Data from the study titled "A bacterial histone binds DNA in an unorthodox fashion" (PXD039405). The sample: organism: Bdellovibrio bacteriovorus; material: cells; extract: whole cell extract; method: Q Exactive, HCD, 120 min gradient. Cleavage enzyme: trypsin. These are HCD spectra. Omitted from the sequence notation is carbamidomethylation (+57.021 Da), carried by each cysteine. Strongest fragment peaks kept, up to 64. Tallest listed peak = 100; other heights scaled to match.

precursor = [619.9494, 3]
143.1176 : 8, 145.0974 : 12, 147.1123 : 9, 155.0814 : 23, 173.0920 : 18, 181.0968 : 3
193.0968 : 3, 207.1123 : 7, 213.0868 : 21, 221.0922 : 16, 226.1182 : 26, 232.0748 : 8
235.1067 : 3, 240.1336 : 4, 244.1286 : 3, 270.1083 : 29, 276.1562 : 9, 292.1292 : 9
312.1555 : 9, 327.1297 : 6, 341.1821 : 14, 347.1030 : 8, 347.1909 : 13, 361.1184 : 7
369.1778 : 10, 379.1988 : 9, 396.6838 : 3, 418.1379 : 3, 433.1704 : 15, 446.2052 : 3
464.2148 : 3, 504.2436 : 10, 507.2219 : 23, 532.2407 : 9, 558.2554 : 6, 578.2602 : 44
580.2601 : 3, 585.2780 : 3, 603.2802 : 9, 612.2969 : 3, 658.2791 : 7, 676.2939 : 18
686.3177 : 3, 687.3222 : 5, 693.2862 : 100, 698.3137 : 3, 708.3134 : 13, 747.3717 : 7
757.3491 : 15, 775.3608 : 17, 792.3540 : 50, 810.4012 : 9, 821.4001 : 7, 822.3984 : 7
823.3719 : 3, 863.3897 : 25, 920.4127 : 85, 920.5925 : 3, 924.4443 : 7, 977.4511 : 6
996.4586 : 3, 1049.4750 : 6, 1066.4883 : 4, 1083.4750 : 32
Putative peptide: ATAYGPDVYGAVDACAEK (prob. 99%)
Formula: C80H120N20O29S
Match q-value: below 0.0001
Protein: Ribosome-associated protein Y (PSrp-1, Q6MPK4)
Location: 63-80
Explained peaks:
a2 145.10
y1 147.11
b2-18 155.08
b2 173.09
int. YG-28 193.10
int. AY-28 207.11
int. PD 213.09
int. YG 221.09
b3-18 226.12
int. AC 232.07
int. AY 235.11
b3 244.13
int. GPD 270.11
y2 276.16
int. AYG 292.13
int. PDV 312.16
int. DAC 347.10
y3 347.19
int. CAE 361.12
int. GPDV 369.18
y7^2 396.68
int. DACA 418.14
int. YGPD 433.17
b5-18 446.21
b5 464.21
y4 507.22
int. PDVYG 532.24
y5 578.26
int. PDVYGA 603.28
b7-18 658.28
b7 676.29
y6 693.29
b8-18 757.35
b8 775.36
y7 792.35
y8 863.39
y9 920.41
b11 1066.49
y10 1083.48